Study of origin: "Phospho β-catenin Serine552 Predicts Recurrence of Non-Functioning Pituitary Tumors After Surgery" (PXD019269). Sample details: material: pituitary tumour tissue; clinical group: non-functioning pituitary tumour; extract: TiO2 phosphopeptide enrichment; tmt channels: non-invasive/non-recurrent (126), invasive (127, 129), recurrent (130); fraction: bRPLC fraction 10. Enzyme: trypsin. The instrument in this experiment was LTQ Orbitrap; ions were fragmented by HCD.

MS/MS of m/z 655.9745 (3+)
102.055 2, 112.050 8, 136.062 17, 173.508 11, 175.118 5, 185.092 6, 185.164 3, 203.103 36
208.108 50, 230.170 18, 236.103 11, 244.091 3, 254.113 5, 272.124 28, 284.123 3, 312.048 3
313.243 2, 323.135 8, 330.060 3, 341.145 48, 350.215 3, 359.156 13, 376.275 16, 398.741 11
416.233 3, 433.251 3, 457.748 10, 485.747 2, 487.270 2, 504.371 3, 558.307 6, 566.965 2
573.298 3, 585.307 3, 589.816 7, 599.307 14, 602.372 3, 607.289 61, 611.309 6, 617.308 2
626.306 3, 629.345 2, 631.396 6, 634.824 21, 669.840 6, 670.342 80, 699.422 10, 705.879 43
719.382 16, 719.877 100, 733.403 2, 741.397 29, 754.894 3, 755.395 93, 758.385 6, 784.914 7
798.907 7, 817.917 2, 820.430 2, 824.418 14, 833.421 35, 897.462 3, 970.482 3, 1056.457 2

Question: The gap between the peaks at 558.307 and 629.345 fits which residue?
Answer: It works out to 71.038, which fits alanine (A) (residue mass 71.037).

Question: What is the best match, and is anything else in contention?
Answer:
  [TMT6plex]-GEAAAERPGEAAVASS[Phospho]PS [98%]

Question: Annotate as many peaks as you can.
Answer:
Imm-E	102.055
y2-18	185.092
y2	203.103
tag ion	230.170
y3-98	272.124
int(PGE)	284.123
y4-98	359.156
b2	416.233
b7^2	457.748
b3	487.270
b4	558.307
b10^2	599.307
b11-17^2	626.306
b5	629.345
b11^2	634.824
b12^2	670.342
b13^2	719.877
b14^2	755.395
b6	758.385
b15^2	798.907
b16-98^2	833.421
b7-17	897.462

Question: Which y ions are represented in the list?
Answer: y2.

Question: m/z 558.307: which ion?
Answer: Peak at m/z 558.307, assigned b4: the first 4 residues (GEAA), charge 1+.

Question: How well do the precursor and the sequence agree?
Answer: Computed m/z 655.9754, giving -1.4 ppm error.

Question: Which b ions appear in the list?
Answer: b2, b3, b4, b5, b6, b7, b10, b11, b12, b13, b14 and b15.